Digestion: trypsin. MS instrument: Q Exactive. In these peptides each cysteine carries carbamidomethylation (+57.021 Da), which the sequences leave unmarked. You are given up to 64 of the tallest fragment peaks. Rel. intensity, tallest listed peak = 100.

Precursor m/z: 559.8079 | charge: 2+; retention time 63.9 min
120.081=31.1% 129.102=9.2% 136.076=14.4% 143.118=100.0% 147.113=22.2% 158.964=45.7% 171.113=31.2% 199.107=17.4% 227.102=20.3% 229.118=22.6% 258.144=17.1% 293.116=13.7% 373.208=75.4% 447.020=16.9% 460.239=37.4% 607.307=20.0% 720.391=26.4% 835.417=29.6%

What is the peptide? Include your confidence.
1. GLIDLFSPEK (confident)

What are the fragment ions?
147.113 → y1 +K
373.208 → y3 +PE
460.239 → y4 +S
607.307 → y5 +F
720.391 → y6 +L
835.417 → y7 +D
171.113 → b2 +GL
129.102 → y1-H2O
258.144 → y2-H2O
143.118 → a2
199.107 → int(PE-CO)
227.102 → int(PE)
229.118 → int(ID)
120.081 → imm(F)

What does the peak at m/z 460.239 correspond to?
The annotation at m/z 460.239 is y4, which stands for the last 4 residues (SPEK), charge 1+.

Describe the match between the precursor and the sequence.
Compared with the calculated m/z (559.8082), the error amounts to -0.6 ppm.

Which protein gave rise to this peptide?
Antithrombin-III (Serpinc1, P32261), residues 372 to 381.

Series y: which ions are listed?
y1, y3, y4, y5, y6 and y7.